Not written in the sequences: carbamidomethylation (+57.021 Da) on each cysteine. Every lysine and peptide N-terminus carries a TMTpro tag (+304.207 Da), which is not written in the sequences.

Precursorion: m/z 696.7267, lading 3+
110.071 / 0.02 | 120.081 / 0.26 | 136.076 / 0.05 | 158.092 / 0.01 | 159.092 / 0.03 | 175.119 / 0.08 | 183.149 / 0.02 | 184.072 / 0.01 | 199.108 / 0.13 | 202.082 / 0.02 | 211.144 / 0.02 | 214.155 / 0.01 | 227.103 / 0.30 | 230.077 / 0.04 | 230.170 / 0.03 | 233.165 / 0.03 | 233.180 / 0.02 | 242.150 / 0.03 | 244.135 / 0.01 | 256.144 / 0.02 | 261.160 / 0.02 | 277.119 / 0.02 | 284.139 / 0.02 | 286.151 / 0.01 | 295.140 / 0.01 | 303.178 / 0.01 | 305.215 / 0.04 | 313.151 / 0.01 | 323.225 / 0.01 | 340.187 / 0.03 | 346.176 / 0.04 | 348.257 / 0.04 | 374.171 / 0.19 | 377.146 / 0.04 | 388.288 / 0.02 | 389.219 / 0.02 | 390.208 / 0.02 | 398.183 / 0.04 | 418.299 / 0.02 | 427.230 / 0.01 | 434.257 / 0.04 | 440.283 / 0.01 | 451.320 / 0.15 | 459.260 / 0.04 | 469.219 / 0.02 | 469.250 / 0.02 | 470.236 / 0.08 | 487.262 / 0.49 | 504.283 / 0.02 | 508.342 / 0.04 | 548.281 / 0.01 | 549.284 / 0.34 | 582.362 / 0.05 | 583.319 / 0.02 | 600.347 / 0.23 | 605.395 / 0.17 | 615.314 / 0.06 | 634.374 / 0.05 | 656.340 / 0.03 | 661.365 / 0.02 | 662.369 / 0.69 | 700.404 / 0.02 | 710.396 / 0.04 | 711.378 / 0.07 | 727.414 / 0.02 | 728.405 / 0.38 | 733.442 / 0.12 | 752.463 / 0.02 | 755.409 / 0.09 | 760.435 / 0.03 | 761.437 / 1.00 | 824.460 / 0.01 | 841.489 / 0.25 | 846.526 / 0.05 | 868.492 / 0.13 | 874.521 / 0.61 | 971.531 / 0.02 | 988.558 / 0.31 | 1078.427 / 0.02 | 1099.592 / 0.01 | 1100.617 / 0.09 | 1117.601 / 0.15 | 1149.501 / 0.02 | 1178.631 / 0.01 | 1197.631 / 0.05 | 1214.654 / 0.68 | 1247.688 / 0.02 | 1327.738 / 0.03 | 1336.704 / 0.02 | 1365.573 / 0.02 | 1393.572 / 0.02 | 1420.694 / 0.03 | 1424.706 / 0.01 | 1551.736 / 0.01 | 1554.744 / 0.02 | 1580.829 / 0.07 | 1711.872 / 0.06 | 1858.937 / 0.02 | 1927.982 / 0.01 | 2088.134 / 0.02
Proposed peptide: EDLVLPEFLQLPSQR, confident, 99%
Explained intensity: 81%
Bond coverage: 14 of 14
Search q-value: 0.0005
Organism: Rattus norvegicus
Measured neutral mass: 2087.158 Da
Peaks accounted for:
y1 175.119
y2 303.178
y3 390.208
y4 487.262
y4(2+) 244.135
y5 600.347
y6 728.405
y7 841.489
y8 988.558
y9 1117.601
y10 1214.654
y11 1327.738
b1 434.257
b2 549.284
b3 662.369
b4 761.437
b5 874.521
b7 1100.617
b8 1247.688
y1-NH3 158.092
y2-NH3 286.151
y4-H2O 469.250
y4-NH3 470.236
y5-NH3 583.319
y6-H2O 710.396
y6-NH3 711.378
y7-NH3 824.460
y8-NH3 971.531
y9-H2O 1099.592
y10-NH3 1197.631
a3 634.374
a4 733.442
a5 846.526
internal-LP-CO 183.149
internal-PE-CO 199.108
internal-LP 211.144
internal-LQ-CO 214.155
internal-PE 227.103
internal-FL-CO 233.165
internal-LQ 242.150
internal-FL 261.160
internal-EF 277.119
internal-PSQ-H2O 295.140
internal-PSQ 313.151
internal-LPE 340.187
internal-PEF 374.171
internal-FLQ 389.219
internal-PEFLQ 615.314
imm(F) 120.081
whole tag 305.215

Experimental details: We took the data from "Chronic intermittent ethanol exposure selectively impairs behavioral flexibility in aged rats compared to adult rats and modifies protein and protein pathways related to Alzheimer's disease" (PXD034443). Species of origin: Rattus norvegicus. Recorded for this sample: material: hippocampus; time: aged (70 weeks old at start); tmt mix: ethanol gavage and water gavage rats; fraction: 4. The digestion used trypsin. Note that the instrument was Q Exactive HF.